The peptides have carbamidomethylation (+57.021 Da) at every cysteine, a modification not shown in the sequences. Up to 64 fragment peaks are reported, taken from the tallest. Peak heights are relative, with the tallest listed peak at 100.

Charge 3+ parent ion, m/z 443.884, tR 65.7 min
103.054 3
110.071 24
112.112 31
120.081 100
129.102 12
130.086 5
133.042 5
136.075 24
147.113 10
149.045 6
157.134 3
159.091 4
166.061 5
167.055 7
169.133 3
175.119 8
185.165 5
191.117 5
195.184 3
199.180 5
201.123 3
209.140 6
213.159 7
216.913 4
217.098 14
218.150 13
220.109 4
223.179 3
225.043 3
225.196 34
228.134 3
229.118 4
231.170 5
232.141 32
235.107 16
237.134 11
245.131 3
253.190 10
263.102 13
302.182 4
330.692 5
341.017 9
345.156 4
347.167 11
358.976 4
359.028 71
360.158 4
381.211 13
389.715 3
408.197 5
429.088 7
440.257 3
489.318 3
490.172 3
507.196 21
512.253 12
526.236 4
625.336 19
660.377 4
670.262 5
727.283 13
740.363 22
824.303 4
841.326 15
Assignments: 175.119 [y1 +R]; 232.141 [y2 +G]; 347.167 [y3 +D]; 507.196 [y4 +C]; 670.262 [y5 +Y]; 727.283 [y6 +G]; 841.326 [y7 +N]; 253.190 [b2 +[+26.0157]-LI]; 489.318 [b4 +VH]; 302.182 [b5(2+) +N]; 660.377 [b6 +G]; 330.692 [b6(2+)]; 490.172 [y4-NH3]; 824.303 [y7-NH3]; 112.112 [a1]; 225.196 [a2]; 408.197 [internal VHNG]; 110.071 [imm. H]; 133.042 [imm. C(cam)]; 136.075 [imm. Y]
Sequence: [+26.0157]-LIVHNGYCDGR
Probability: 85%
Next best: none in contention
Monoisotopic mass: 1328.6296 Da | Matched intensity: 36% | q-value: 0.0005 | Source protein: Retinol-binding protein 4 (RBP4, P02753) | Observed mass: 1328.630 Da | Residues whose order the peaks leave open: L1-I2, V3-H4

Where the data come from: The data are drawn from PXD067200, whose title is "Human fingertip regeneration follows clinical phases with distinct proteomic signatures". The analysed material came from Homo sapiens. Sample conditions: material: wound fluid; clinical group: fingertip amputation wound; treatment: silicone finger cap. Protein cleavage by trypsin. Which instrument? Q Exactive HF.